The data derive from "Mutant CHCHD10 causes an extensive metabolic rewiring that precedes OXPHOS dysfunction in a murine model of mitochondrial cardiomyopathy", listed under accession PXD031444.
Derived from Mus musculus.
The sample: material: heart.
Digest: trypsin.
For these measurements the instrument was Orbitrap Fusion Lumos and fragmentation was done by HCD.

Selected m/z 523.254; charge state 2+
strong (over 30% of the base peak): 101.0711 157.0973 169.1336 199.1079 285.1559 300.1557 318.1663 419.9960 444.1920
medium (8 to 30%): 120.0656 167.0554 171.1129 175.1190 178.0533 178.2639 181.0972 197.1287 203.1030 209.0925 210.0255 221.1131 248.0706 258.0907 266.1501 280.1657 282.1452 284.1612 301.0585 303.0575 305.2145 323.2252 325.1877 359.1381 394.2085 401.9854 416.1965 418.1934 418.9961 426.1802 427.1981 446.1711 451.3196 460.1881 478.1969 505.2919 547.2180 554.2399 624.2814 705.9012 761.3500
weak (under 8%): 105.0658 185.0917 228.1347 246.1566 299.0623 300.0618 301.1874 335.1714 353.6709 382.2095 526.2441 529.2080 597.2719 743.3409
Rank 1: GVQPVSC(+57.02)PTT (confidence 99%)
Mods: carbamidomethylation on C7 | Elemental formula: C43H72N12O16S | Intensity explained: 47% | Bonds covered: 7 of 9 | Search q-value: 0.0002 | Source protein: Laminin subunit alpha-2 (Lama2, Q60675) | Residues: 3109-3118 | Protein's organism: Mus musculus | Residues the ladder does not order: G1-V2, V5-S6
Peak assignments:
318.1663: y3
101.0711: immonium Q
157.0973: b2
285.1559: b3
444.1920: PVSC(+57.02) internal
300.1557: y3-H2O
120.0656: y1
478.1969: y4
761.3500: y7
221.1131: y2
284.1612: PVS internal
460.1881: y4-H2O
203.1030: y2-H2O
359.1381: C(+57.02)PT internal
266.1501: PVS-H2O internal
325.1877: VQP internal
547.2180: y5-H2O
446.1711: SC(+57.02)PT internal
743.3409: y7-H2O
382.2095: b4